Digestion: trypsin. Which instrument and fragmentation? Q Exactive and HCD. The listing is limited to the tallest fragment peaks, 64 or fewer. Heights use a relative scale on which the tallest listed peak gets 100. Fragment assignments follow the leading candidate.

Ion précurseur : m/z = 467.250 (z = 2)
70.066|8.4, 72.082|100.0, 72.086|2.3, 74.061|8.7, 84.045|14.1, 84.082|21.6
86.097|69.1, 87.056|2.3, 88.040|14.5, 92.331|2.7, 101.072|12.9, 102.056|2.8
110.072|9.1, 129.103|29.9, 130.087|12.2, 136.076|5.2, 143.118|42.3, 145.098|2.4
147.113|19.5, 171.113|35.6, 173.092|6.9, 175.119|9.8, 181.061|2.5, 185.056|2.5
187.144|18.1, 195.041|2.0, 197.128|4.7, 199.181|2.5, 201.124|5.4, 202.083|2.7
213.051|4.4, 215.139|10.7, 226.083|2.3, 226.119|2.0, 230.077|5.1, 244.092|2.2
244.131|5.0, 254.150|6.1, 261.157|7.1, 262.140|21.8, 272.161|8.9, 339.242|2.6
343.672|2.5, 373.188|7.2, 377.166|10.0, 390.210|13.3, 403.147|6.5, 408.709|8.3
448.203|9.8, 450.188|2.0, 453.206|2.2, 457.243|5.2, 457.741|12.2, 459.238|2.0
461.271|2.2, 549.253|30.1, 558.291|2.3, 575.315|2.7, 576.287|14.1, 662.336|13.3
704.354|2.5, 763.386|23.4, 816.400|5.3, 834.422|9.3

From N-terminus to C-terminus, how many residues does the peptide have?
9 residues long.

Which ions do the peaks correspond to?
y(1) +K (147.11), y(2) +D (262.14), y(3) +D (377.17), y(4) +A (448.20), y(5) +T (549.25), y(6) +L (662.34), y(7) +T (763.39), y(8) +A (834.42), b(2) +VA (171.11), b(3) +T (272.16), y(1)-H2O (129.10), y(1)-NH3 (130.09), y(2)-H2O (244.13), y(7)-H2O^2 (373.19), y(8)-H2O^2 (408.71), b(3)-H2O (254.15), a(2) (143.12), internal AT-CO (145.10), internal AT (173.09), internal TL-CO (187.14), internal TL-H2O (197.13), internal TL (215.14), internal TADD (403.15), immonium V (72.08), immonium T (74.06), immonium K-NH3 (84.08), immonium L/I (86.10), immonium D (88.04)

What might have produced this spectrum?
VATLTADDK 99%

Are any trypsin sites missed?
No.